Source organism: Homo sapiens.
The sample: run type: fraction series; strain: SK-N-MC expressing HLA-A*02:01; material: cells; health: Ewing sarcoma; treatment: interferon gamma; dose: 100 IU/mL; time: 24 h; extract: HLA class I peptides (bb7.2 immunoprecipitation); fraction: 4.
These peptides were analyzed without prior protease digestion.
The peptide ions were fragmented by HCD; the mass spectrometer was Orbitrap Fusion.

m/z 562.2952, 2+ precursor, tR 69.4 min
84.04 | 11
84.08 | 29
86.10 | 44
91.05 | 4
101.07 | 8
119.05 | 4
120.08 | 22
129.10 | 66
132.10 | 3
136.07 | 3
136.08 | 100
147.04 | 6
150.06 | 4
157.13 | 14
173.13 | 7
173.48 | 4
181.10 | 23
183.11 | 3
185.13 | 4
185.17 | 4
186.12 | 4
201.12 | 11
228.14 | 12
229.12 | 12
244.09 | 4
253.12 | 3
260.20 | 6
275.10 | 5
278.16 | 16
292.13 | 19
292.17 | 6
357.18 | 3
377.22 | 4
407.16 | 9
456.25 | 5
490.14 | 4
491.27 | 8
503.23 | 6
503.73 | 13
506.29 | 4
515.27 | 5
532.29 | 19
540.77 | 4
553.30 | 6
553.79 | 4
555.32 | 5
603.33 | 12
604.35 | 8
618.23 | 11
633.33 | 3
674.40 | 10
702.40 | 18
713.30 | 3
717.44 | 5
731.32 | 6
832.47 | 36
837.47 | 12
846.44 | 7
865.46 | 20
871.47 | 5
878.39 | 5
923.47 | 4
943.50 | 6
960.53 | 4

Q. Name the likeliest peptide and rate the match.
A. YQDLLNVKM
Assignment confidence: near certain
Alternatives: nothing close

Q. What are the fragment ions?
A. immonium Q-NH3 84.04 | immonium K-NH3 84.08 | immonium L/I 86.10 | immonium Q 101.07 | immonium Y 136.08 | y_1 150.06 | b_2-NH3 275.10 | y_2 278.16 | b_2 292.13 | int(QDL) 357.18 | y_3 377.22 | b_3 407.16 | int(DLLN) 456.25 | y_4 491.27 | p-NH3^2 553.79 | y_5 604.35 | b_5 633.33 | y_6 717.44 | y_7 832.47 | b_7 846.44 | y_8-NH3 943.50 | y_8 960.53
Looks chimeric with: RFIDAVYKL, 2+, precursor 562.83. Ions: y_1 132.10 | y_2 260.20 | b_4 532.29 | b_5 603.33 | b_6 702.40 | b_7 865.46